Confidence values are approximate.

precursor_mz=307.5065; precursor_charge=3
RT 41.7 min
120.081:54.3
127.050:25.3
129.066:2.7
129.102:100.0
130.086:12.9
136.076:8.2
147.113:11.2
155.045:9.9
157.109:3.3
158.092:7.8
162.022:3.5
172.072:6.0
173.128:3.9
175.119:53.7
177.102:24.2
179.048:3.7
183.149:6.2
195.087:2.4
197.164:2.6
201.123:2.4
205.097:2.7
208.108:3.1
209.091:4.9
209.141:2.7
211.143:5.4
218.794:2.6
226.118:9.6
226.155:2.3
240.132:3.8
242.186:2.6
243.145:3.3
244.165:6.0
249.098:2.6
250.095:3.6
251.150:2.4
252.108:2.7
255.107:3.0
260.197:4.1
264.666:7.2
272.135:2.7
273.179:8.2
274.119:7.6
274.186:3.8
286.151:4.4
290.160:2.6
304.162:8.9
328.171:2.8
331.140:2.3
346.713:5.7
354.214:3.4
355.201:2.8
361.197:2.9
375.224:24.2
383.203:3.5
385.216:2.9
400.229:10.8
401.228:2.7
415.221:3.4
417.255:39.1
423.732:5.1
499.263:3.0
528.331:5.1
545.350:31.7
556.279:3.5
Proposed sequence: GNGFKNKR (confidence 0.99)
Modified residues: none | Monoisotopic mass: 919.4988 Da | Mass error: -1.2 ppm | Explained intensity: 49% | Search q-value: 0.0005 | Precursor neutral mass: 919.498 Da
Assigned peaks:
- immonium F, 120.081
- b2-17, 155.045
- y1-18, 157.109
- y1-17, 158.092
- b2, 172.072
- y1, 175.119
- GF-28 internal, 177.102
- GF internal, 205.097
- KN internal, 243.145
- y4-17^2, 264.666
- y4^2, 273.179
- y5^2, 346.713
- y6^2, 375.224
- y3-17, 400.229
- y3, 417.255
- y7-17^2, 423.732
- y4, 545.350

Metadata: Proteolysis was carried out with trypsin. Which instrument and fragmentation? Q Exactive and HCD.